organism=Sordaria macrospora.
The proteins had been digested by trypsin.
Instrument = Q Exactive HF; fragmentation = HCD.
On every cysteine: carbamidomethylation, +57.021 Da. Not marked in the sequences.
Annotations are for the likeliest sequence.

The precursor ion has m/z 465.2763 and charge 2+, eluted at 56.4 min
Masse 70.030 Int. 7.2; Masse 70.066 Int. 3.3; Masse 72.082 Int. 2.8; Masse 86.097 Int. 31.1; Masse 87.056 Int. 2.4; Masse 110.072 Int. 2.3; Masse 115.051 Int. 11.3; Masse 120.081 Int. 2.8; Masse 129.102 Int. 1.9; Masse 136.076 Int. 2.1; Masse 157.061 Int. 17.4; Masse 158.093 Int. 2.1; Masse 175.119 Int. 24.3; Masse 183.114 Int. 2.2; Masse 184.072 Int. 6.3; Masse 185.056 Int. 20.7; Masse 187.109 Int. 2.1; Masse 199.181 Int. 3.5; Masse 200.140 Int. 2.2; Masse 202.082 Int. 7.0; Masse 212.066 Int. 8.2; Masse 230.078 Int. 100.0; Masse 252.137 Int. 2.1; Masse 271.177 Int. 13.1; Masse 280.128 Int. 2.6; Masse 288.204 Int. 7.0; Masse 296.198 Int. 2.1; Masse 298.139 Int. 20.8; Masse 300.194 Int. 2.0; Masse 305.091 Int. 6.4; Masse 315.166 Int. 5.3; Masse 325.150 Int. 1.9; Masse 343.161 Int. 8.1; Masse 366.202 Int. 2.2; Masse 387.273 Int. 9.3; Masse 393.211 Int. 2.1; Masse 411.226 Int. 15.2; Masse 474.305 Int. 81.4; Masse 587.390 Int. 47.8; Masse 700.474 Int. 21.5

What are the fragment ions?
175.119 → y1
288.204 → y2
387.273 → y3
474.305 → y4
158.093 → y1-NH3
271.177 → y2-NH3
87.056 → a1
200.140 → a2
300.194 → int. SVL
72.082 → V immonium
86.097 → L/I immonium

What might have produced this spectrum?
NLVESVLR
ID confidence: 95%
Alternative assignments: none in contention

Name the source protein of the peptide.
Mmc1 C-terminal domain-containing protein (SMACR_03100, A0A8S8ZHW4), residues 351 to 358.

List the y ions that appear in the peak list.
y1, y2, y3 and y4.

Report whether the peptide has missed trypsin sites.
No missed cleavages.

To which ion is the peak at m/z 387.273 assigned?
m/z 387.273 represents y3, namely the last 3 residues (VLR), charge 1+.